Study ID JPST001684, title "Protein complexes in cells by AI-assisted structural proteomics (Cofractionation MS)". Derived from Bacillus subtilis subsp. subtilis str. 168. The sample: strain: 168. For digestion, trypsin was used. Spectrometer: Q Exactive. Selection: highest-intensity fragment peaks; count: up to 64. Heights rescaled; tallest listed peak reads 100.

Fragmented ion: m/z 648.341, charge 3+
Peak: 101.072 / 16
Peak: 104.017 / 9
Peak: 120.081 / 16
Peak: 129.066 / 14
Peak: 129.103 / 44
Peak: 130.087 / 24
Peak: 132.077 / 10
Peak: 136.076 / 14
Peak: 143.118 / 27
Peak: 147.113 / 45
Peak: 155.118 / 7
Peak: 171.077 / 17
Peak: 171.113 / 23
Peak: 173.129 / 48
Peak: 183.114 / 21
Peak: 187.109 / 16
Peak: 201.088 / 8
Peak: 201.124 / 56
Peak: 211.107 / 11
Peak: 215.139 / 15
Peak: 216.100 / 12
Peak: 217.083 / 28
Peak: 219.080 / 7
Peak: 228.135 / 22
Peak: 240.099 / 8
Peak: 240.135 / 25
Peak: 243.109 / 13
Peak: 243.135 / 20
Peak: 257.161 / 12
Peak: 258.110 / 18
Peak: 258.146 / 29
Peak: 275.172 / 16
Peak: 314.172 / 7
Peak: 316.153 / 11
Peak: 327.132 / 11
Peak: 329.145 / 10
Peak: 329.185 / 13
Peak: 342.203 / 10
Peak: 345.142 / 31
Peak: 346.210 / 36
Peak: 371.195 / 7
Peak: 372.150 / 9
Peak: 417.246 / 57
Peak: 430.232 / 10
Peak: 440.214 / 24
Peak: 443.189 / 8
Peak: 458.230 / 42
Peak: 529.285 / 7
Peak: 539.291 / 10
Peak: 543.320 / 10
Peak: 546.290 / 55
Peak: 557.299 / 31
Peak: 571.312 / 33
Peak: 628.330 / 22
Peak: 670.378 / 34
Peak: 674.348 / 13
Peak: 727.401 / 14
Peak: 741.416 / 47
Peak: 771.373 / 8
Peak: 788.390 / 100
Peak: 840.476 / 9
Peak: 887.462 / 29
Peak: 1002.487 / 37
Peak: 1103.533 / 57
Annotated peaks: y1 +K at 147.113 | y2 +Q at 275.172 | y3 +A at 346.210 | y4 +A at 417.246 | y5 +E at 546.290 | y6 +Q at 674.348 | y7 +N at 788.390 | y8 +V at 887.462 | y9 +D at 1002.487 | y10 +T at 1103.533 | b2 +LS at 201.124 | b3 +G at 258.146 | b4 +A at 329.185 | b5 +E at 458.230 | b6 +I at 571.312 | b7 +V at 670.378 | b8 +A at 741.416 | b9 +V at 840.476 | y1-H2O at 129.103 | y1-NH3 at 130.087 | y2-H2O at 257.161 | y7-NH3 at 771.373 | b2-H2O at 183.114 | b3-H2O at 240.135 | b5-H2O at 440.214 | a2 at 173.129 | a5 at 430.232 | int(GA) at 129.066 | int(VA-CO) at 143.118 | int(VA) at 171.113 | int(AE) at 201.088 | int(EI-CO) at 215.139 | int(SGA) at 216.100 | int(TD) at 217.083 | int(QE-H2O) at 240.099 | int(NQ) at 243.109 | int(EI) at 243.135 | int(QE) at 258.110 | int(AEI) at 314.172 | int(VTD) at 316.153 | int(DVN) at 329.145 | int(EIV) at 342.203 | int(SGAE) at 345.142 | int(GAEI) at 371.195 | int(NQE) at 372.150 | int(NQEA) at 443.189 | imm Q at 101.072
Candidates:
1) LSGAEIVAVTDVNQEAAQK	near certain
PTMs: none
Calculated monoisotopic mass: 1942.0007 Da
Share of listed intensity explained: 84%
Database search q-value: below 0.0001
Source protein: Inositol 2-dehydrogenase/D-chiro-inositol 3-dehydrogenase (iolG, P26935)
Observed mass: 1942.001 Da